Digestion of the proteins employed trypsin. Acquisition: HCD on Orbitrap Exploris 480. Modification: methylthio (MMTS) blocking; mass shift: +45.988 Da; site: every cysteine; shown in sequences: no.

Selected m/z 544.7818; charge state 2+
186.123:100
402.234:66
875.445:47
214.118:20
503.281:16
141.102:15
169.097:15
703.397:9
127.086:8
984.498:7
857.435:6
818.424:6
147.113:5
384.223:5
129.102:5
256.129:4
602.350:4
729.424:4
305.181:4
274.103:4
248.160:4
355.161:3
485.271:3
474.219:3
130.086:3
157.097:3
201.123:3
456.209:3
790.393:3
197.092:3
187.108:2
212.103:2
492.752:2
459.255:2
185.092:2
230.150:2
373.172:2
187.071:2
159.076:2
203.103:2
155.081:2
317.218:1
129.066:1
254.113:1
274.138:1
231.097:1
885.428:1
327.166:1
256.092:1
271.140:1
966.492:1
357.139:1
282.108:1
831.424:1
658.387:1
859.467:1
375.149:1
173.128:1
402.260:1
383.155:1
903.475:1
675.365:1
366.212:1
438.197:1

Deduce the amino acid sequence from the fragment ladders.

The precursor ion at m/z 544.7818 carries charge 2+, so its neutral mass is 1087.549 Da.

With water plus a proton (19.018) as the starting point, the y ladder from the C-terminus reads:
y1 147.113: +128.095 = K
y2 248.160: +101.047 = T
y3 305.181: +57.021 = G
y4 402.234: +97.053 = P
y5 503.281: +101.047 = T
y6 602.350: +99.069 = V
y7 703.397: +101.047 = T
y8 818.424: +115.027 = D
y9 875.445: +57.021 = G
Last y ion to whole peptide (MH+): 213.11 = possibly G + R, or N + V

b series from the N-terminal end, starting value H+ (1.007):
b2 214.118: +213.111 = possibly G + R, or N + V
b3 271.140: +57.022 = G

Partial sequence: <213.111>GDTVTPGTK.

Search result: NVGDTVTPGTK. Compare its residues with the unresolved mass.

NV accounts for the 213.111 gap (calc. 213.111).
The peptide's calculated mass is 1087.551 Da.

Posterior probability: 99%
Matched peaks: {"internal PG-CO": 127.086, "y1-H2O": 129.102, "y1-NH3": 130.086, "y1": 147.113, "internal PG": 155.081, "internal VG": 157.097, "internal GT": 159.076, "internal TV-CO": 173.128, "a2": 186.123, "b2-NH3": 197.092, "internal TV": 201.123, "b2": 214.118, "y2-H2O": 230.150, "y2": 248.160, "b3-NH3": 254.113, "internal GDT-H2O": 256.092, "internal TPG": 256.129, "b3": 271.140, "internal GDT": 274.103, "y3": 305.181, "internal VGDT": 373.172, "y4-H2O": 384.223, "y4": 402.234, "y5-H2O": 485.271, "y5": 503.281, "y6": 602.350, "y7": 703.397, "y8": 818.424, "y9-H2O": 857.435, "y9": 875.445}